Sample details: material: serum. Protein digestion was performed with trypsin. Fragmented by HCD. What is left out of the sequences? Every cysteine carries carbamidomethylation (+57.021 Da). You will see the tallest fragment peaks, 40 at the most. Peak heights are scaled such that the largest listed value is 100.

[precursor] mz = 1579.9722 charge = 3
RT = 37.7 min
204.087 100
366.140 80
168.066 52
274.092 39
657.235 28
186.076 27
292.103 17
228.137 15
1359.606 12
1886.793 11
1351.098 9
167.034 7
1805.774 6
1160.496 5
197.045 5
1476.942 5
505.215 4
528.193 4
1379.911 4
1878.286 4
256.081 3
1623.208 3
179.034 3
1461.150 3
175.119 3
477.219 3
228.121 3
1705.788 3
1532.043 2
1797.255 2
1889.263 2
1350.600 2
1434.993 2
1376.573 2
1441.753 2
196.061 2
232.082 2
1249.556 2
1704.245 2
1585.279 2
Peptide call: none found